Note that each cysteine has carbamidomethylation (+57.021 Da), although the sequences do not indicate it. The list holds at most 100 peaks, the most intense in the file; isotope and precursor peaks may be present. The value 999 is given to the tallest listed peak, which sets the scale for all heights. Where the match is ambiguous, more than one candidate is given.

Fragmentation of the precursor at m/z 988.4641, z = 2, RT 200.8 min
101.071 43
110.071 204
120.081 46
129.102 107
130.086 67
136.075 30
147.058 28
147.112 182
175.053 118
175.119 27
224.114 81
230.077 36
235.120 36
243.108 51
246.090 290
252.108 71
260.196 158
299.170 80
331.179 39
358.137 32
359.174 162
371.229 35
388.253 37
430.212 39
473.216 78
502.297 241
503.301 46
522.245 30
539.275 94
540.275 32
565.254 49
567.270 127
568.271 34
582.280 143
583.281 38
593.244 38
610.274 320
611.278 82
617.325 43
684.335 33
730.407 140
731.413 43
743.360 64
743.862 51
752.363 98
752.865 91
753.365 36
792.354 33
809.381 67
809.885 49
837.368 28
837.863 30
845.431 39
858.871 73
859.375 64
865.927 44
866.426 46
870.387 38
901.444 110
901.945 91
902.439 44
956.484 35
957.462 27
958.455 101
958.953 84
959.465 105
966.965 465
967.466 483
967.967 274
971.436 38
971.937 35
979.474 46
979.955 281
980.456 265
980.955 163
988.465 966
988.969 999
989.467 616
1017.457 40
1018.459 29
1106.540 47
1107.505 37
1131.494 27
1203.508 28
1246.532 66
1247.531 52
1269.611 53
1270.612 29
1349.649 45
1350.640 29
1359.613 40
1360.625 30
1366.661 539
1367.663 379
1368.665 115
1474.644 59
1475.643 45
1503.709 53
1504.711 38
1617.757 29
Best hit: (+43.01)-MALNHPYFNDLDNQIK
Chance of being right: 0.99
Modifications: carbamylation on the N-terminus | Calculated monoisotopic mass: 1974.9258 Da | Mass error: -6.1 ppm | Bond coverage: 15 of 15 | From protein: Cyclin-dependent kinase 1 (CDK1, P06493) | Organism: Homo sapiens | Observed mass: 1974.914 Da | Stretches of unproven order: none
Labelled peaks: 101.071 imm Q | 110.071 imm H | 120.081 imm F | 129.102 y1-H2O | 130.086 y1-NH3 | 136.075 imm Y | 147.058 a1 | 147.112 y1 | 175.053 b1 | 224.114 int NH-CO | 230.077 int ND | 235.120 int HP | 243.108 int NQ | 246.090 b2 | 252.108 int NH | 260.196 y2 | 299.170 int ALN | 331.179 a3 | 358.137 int DNQ | 359.174 b3 | 371.229 y3-NH3 | 388.253 y3 | 473.216 b4 | 502.297 y4 | 503.301 y4 M+1 | 582.280 a5 | 583.281 a5 M+1 | 593.244 b5-NH3 | 610.274 b5 | 611.278 b5 M+1 | 617.325 y5 | 730.407 y6 | 731.413 y6 M+1 | 743.360 y12-H2O²⁺ | 743.862 y12-H2O²⁺ M+1 | 752.363 y12²⁺ | 752.865 y12²⁺ M+1 | 753.365 y12²⁺ M+2 | 809.381 y13²⁺ | 809.885 y13²⁺ M+1 | 845.431 y7 | 858.871 b14²⁺ | 859.375 b14²⁺ M+1 | 865.927 y14²⁺ | 866.426 y14²⁺ M+1 | 870.387 b7 | 901.444 y15²⁺ | 901.945 y15²⁺ M+1 | 902.439 y15²⁺ M+2 | 979.955 p-NH3²⁺ | 980.456 p-NH3²⁺ M+1 | 980.955 p-NH3²⁺ M+2 | 988.465 p²⁺ | 988.969 p²⁺ M+1 | 989.467 a8 | 1017.457 b8 | 1018.459 b8 M+1 | 1106.540 y9 | 1131.494 b9 | 1246.532 b10 | 1247.531 b10 M+1 | 1269.611 y10 | 1270.612 y10 M+1 | 1359.613 b11 | 1360.625 b11 M+1 | 1366.661 y11 | 1367.663 y11 M+1 | 1368.665 y11 M+2 | 1474.644 b12 | 1475.643 b12 M+1 | 1503.709 y12 | 1504.711 y12 M+1 | 1617.757 y13

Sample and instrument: The sample derives from Homo sapiens. Conditions of this sample: material: cell line; strain: 59M. Enzyme: trypsin. Fragmentation | HCD.